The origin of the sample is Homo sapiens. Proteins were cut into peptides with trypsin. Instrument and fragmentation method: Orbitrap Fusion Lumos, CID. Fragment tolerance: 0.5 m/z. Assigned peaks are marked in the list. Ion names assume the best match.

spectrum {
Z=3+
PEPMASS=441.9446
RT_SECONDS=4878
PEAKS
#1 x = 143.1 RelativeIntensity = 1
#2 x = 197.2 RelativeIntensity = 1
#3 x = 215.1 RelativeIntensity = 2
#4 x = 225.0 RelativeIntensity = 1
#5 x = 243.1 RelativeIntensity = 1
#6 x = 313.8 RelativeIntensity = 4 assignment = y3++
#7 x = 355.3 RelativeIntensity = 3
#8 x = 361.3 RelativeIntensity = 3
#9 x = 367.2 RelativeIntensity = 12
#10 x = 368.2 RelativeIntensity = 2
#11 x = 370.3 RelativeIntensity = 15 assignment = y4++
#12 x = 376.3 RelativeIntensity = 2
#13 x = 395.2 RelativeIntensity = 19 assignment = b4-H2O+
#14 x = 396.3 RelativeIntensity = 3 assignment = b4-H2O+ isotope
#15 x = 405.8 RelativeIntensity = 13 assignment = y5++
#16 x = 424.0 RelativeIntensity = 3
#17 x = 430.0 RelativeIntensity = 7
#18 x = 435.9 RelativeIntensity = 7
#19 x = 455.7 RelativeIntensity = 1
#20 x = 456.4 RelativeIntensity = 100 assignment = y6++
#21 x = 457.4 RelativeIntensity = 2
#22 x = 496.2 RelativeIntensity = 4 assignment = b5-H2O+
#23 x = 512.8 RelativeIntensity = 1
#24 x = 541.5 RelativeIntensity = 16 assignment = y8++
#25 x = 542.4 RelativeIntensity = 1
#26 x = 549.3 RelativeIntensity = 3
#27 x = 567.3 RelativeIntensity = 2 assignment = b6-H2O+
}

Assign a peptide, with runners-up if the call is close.
ELGITALHIK[+229.1629] (confident)

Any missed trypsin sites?
Zero missed sites.

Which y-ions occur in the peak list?
y3, y4, y5, y6 and y8.